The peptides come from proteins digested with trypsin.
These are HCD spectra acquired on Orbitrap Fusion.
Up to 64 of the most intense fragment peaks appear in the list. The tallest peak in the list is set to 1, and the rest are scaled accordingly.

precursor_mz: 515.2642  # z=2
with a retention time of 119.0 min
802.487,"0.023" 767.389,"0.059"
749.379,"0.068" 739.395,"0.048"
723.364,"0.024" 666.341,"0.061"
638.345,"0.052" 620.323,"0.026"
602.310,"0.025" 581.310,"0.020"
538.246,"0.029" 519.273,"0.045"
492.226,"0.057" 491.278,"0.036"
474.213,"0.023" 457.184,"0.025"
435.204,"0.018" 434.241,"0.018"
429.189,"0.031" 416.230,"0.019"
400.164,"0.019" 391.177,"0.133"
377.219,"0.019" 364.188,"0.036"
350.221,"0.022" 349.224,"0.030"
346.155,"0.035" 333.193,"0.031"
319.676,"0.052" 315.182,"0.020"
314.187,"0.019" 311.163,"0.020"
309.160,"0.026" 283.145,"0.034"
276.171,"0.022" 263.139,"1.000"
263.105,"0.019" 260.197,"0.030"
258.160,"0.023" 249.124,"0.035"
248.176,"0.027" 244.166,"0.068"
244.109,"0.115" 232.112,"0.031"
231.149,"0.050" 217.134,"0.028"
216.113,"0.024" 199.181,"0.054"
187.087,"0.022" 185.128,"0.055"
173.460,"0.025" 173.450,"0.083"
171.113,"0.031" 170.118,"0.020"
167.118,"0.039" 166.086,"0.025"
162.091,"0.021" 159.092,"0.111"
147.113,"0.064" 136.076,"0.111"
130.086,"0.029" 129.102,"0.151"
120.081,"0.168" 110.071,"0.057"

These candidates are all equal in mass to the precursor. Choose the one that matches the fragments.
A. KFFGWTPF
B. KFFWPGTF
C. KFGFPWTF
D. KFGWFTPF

Option D: KFGWFTPF.

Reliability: firm, 99%
Identified fragments:
- 166.086: y1+
- 263.139: y2+
- 364.188: y3+
- 276.171: b2+
- 333.193: b3+
- 519.273: b4+
- 666.341: b5+
- 767.389: b6+
- 258.160: b2-H2O+
- 315.182: b3-H2O+
- 749.379: b6-H2O+
- 248.176: a2+
- 491.278: a4+
- 638.345: a5+
- 739.395: a6+
- 216.113: int GW-CO
- 244.109: int GW
- 249.124: int FT
- 391.177: int FGW
- 435.204: int WFT
- 492.226: int GWFT
- 538.246: int FGWF
- 120.081: F immonium
- 159.092: W immonium